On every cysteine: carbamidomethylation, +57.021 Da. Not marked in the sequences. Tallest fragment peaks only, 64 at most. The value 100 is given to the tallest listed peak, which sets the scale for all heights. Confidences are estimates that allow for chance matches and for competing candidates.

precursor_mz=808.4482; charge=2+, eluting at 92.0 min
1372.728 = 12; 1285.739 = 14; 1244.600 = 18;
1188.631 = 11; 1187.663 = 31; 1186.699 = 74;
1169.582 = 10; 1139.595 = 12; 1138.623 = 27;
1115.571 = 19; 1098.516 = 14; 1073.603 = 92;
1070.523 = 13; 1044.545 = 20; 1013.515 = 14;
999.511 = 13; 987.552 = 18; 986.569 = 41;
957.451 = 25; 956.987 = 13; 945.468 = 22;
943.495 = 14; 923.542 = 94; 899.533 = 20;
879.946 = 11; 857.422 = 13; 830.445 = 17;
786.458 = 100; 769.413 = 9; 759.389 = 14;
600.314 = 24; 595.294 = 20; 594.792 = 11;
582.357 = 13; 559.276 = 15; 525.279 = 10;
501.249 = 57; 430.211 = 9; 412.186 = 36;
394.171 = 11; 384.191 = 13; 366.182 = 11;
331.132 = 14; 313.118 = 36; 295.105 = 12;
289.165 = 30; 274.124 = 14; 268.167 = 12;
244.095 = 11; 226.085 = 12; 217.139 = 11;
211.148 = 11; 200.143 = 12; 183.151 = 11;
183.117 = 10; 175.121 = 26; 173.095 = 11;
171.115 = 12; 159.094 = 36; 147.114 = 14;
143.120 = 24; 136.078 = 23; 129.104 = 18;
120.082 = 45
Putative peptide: ENSVLSSLPLNSLSR
Probability: 0.99
PTMs: none
Formula: C68H118N20O25
Backbone bonds with an ion: 8 of 14
Organism: Homo sapiens
Precursor neutral mass: 1614.882 Da
Order taken from the database: E1-N2, P9-S14
Annotated peaks:
175.12 → y1
786.46 → y7
899.53 → y8
986.57 → y9
1073.60 → y10
1186.70 → y11
1285.74 → y12
244.10 → b2
331.13 → b3
830.45 → b8
559.28 → y5-NH3
769.41 → y7-NH3
226.09 → b2-H2O
313.12 → b3-H2O
412.19 → b4-H2O
525.28 → b5-H2O

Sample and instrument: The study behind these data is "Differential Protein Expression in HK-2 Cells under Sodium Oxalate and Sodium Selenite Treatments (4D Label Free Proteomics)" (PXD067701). Taxon: Homo sapiens. Recorded for this sample: strain: HK-2; material: cells; treatment: sodium oxalate. The digest was prepared with trypsin. For these measurements the instrument was Q Exactive and fragmentation was done by HCD.